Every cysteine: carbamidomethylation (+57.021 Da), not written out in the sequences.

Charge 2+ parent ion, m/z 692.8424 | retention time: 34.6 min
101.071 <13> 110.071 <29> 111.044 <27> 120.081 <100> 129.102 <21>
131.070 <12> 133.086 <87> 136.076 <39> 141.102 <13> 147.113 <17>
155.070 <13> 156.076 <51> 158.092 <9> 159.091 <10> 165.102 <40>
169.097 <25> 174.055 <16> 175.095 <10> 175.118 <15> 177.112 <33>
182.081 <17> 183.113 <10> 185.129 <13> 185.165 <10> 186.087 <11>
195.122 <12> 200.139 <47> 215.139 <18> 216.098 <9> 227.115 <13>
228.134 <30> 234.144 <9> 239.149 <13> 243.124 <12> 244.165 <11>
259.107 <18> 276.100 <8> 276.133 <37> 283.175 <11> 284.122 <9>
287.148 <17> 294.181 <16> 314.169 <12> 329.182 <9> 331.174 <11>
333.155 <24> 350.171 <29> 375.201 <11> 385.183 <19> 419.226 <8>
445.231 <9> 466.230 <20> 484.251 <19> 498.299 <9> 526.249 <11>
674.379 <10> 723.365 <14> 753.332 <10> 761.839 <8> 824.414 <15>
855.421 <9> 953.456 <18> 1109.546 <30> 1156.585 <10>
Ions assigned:
147.113: y1 +K
294.181: y2 +F
466.230: y4 +GD
723.365: y7 +GSL
824.414: y8 +T
953.456: y9 +E
1109.546: y11 +GV
276.133: b2 +FQ
333.155: b3 +G
129.102: y1-H2O
259.107: b2-NH3
101.071: immonium Q
120.081: immonium F
Assignment: FQGVETGSLGDFK
Estimated probability: 0.99
PTMs: none | Precursor error: +2.3 ppm | Share of listed intensity explained: 27% | Cleavages seen: 8 of 12 | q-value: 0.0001 | Taxon: Arabidopsis thaliana | Measured neutral mass: 1383.670 Da | Stretches of unproven order: F1-Q2, G7-L9, G10-D11

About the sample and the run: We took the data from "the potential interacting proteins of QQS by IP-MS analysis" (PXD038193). Sample: Arabidopsis thaliana. Experimental condition: material: anthers; time: flower stage 12-15; genotype: wild type; extract: anti-FLAG immunoprecipitation. Protease used: trypsin. Tandem mass spectra were obtained on LTQ by means of HCD fragmentation.